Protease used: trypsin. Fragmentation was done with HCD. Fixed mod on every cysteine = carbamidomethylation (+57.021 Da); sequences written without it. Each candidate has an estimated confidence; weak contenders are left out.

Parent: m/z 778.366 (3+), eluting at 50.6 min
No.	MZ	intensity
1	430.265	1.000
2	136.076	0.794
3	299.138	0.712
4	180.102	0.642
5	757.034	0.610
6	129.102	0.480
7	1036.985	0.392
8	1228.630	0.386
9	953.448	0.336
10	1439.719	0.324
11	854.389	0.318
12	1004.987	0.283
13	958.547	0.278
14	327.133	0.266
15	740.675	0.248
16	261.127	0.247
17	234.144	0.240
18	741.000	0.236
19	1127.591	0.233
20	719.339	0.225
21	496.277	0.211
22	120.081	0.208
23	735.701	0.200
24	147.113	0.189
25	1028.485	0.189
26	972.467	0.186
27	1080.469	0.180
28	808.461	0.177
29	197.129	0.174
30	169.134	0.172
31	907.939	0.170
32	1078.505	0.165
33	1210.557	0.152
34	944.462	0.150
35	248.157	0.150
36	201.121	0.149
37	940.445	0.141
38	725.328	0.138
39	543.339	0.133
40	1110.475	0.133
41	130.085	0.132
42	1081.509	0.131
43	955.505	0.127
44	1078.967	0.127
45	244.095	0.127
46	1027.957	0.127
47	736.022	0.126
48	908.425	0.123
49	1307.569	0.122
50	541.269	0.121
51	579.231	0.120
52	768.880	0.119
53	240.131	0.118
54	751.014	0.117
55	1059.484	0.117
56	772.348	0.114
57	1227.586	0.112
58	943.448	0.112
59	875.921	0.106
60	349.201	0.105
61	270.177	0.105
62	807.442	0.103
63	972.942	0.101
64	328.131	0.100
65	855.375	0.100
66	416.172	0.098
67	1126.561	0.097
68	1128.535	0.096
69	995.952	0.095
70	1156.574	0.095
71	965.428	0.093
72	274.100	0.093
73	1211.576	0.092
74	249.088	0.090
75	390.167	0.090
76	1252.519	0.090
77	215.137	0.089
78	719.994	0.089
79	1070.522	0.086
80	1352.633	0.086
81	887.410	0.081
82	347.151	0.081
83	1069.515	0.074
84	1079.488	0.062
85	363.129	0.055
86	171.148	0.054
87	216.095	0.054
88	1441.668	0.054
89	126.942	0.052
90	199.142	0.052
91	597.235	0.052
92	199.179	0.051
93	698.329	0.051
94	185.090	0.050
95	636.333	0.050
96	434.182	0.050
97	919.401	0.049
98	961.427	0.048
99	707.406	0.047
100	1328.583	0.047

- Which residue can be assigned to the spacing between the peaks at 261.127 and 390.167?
  Gap 129.040: glutamate (E), residue mass 129.043.

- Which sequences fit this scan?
  IM(+15.99)EETM(+15.99)KEVEKVENDFTTK, 99%

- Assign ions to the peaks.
  757.034 prec-CH4SO+++, 129.102 y1-H2O, 1036.985 y17++, 953.448 y8, 854.389 y7, 1004.987 y17-CH4SO++, 261.127 b2, 496.277 y4, 120.081 Imm-F, 147.113 y1, 1028.485 y17-NH3++, 972.467 y16++, 197.129 b2-CH4SO, 907.939 y15++, 248.157 y2, 725.328 y6, 130.085 y1-NH3, 1027.957 y17-H2O++, 541.269 y9++, 240.131 y4-NH3++, 772.348 prec-H2O+++, 349.201 y3, 390.167 b3, 1252.519 b10, 919.401 b15++

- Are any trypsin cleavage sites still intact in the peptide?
  2 (after K7 and K11).